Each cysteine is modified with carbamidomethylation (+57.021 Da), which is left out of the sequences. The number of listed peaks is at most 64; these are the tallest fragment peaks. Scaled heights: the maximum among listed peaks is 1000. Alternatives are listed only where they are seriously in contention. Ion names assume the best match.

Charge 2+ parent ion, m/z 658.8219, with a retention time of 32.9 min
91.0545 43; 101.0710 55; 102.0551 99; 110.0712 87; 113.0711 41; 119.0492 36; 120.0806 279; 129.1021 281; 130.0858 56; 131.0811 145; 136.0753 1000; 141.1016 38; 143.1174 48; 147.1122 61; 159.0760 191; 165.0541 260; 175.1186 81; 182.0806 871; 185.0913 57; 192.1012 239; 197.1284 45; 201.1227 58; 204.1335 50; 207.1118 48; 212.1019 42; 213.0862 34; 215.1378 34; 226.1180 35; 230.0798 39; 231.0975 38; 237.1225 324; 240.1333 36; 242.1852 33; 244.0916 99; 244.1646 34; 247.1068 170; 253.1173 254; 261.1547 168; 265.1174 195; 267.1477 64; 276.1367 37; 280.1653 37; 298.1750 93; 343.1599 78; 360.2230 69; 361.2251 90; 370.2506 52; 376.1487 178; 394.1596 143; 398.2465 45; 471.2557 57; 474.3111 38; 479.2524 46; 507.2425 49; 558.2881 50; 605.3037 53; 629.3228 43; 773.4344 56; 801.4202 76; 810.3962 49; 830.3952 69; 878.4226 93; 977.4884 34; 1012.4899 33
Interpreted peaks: Imm-Y at 136.0753, y1 at 182.0806, a2 at 237.1225, y2 at 253.1173, b2 at 265.1174, int SA at 159.0760, b3-H2O at 376.1487, b2-H2O at 247.1068, int SA-CO at 131.0811, b3 at 394.1596, Imm-E at 102.0551, int NE at 244.0916, b7 at 878.4226, int NEV at 343.1599, int KNEV at 471.2557, y7 at 810.3962, b4 at 507.2425, int TE at 231.0975, int TE-H2O at 213.0862, b8 at 977.4884, int IK at 242.1852
Ranked matches:
  YTEIKNEVSAY (0.99)
Mods: none
Chemical formula: C59H89N13O21
Error: -0.3 ppm
Intensity explained: 56%
Cleavages seen: 7 of 10
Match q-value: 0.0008
Taxon: Phaeodactylum tricornutum
Precursor neutral mass: 1315.629 Da
Termini: one end was not made by the enzyme
Order not shown by the fragments: Y1-T2, K5-E7

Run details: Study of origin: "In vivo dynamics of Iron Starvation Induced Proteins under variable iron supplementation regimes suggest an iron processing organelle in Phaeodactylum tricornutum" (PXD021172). Organism: Phaeodactylum tricornutum. The peptides come from proteins digested with trypsin. The mass spectrometer was Q Exactive Plus.